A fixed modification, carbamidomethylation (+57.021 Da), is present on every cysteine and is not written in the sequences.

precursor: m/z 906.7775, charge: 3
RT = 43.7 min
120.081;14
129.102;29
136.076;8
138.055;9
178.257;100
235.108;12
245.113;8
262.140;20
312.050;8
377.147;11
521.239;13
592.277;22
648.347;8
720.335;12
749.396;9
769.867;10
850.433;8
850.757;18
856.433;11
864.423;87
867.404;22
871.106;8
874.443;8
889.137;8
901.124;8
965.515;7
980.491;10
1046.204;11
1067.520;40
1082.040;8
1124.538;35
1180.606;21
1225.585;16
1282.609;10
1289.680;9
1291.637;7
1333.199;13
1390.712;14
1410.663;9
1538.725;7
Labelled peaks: 262.140 = y2 +KD; 521.239 = y4 +MQ; 592.277 = y5 +A; 720.335 = y6 +Q; 867.404 = y7 +F; 980.491 = y8 +L; 1067.520 = y9 +S; 1180.606 = y10 +I; 648.347 = b6; 749.396 = b7 +T; 864.423 = b8 +D; 1124.538 = b10 +PY; 1225.585 = b11 +T; 1282.609 = b12 +G; 1410.663 = b13 +Q; 1538.725 = b14 +Q; 769.867 = b14++; 245.113 = y2-NH3; 1291.637 = y11-NH3; 120.081 = immonium F; 136.076 = immonium Y
Rank 1: RAVTGYTDPYTGQQISLFQAMQKD
Match confidence: very strong
Other contenders: none found
Modified residues: none
Calculated monoisotopic mass: 2717.3119 Da
Precursor mass error: -0.5 ppm
Cleavages seen: 15 of 23
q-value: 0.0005
Protein match: Epiplakin (EPPK1, P58107)
Taxon: Homo sapiens
Neutral mass: 2717.311 Da
Specificity: one end was not made by the enzyme
Order taken from the database: R1-Y6, P9-Y10, M21-Q22, K23-D24

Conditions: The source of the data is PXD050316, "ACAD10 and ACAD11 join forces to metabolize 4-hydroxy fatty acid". The sample was taken from Homo sapiens. The study examines how ACAD10 and ACAD11 metabolize 4-hydroxy fatty acids and how ACAD10 is internally cleaved during maturation. This dataset contains proteomic analysis of HA-tagged ACAD10 pulled down from HepG2 cells, used to map the internal cleavage site of ACAD10 by searching with trypsin or GluC (semi-specific) digestion settings. Sample conditions: material: cell lysate affinity pull-down; extract: anti-HA pull-down. The proteins were cleaved with Glu-C. MS instrument: Orbitrap Fusion Lumos | fragmentation: HCD.